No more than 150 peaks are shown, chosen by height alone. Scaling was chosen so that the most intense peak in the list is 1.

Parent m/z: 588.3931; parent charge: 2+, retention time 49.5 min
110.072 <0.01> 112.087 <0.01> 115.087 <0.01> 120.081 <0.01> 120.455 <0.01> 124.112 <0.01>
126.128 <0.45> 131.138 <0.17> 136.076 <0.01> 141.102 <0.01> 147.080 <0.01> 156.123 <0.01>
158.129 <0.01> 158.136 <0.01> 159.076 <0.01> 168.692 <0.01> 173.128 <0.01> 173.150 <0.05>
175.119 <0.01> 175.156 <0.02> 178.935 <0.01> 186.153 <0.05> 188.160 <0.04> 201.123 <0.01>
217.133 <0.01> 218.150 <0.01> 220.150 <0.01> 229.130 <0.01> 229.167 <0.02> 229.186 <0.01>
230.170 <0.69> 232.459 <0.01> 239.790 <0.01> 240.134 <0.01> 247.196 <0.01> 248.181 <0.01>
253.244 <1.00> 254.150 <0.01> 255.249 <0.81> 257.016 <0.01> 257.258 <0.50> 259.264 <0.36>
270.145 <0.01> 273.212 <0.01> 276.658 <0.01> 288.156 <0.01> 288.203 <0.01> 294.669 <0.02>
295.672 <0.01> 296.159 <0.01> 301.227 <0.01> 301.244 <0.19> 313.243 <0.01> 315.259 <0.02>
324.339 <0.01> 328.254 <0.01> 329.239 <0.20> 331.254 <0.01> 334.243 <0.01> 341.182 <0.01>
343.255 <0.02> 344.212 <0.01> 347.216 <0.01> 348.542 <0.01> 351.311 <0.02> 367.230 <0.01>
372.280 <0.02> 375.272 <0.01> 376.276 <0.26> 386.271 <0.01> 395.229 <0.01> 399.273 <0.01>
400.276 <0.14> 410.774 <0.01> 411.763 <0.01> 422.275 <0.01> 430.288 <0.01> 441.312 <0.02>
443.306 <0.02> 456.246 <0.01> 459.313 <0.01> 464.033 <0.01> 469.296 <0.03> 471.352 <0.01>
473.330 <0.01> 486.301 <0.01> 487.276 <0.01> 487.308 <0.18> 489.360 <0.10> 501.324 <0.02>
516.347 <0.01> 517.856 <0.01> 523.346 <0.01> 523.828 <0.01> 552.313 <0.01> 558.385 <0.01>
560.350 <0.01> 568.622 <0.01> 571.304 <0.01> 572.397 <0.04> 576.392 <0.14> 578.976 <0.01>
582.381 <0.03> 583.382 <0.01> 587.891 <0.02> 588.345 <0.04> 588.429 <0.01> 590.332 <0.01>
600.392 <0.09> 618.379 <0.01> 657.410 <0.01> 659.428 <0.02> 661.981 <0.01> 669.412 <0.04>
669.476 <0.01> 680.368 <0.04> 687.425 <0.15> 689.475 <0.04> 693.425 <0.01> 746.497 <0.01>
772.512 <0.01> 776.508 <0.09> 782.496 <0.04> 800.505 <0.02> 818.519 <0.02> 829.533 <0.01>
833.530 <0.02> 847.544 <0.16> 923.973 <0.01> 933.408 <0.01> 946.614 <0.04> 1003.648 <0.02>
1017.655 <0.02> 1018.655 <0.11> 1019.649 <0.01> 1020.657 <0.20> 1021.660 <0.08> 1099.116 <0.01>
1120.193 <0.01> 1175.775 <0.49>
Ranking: {"(tmt)-VASLSIK(tmt)": "99%"}
Matched intensity: 48%
Species: Pisum sativum
Residues the ladder does not order: none
Assignments: 126.13 = tag reporter | 131.14 = tag reporter | 230.17 = intact tag | 270.15 = int(SLS-H2O) | 288.16 = int(SLS) | 301.24 = a1 | 329.24 = b1 | 372.28 = a2 | 376.28 = y1 | 400.28 = b2 | 459.31 = a3 | 469.30 = b3-H2O | 471.35 = y2-H2O | 487.31 = b3 | 489.36 = y2 | 558.39 = y3-H2O | 572.40 = a4 | 576.39 = y3 | 582.38 = b4-H2O | 583.38 = b4-H2O 13C | 600.39 = b4 | 659.43 = a5 | 669.41 = b5-H2O | 687.43 = b5 | 689.48 = y4 | 772.51 = a6 | 776.51 = y5 | 782.50 = b6-H2O | 800.51 = b6 | 829.53 = y6-H2O | 847.54 = y6 | 1175.78 = p

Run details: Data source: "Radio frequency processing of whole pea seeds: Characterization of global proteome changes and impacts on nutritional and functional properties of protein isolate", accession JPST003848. The sample under study is from Lathyrus oleraceus subsp. oleraceus. Peptides were generated by digestion with trypsin. Acquisition was done on Q Exactive.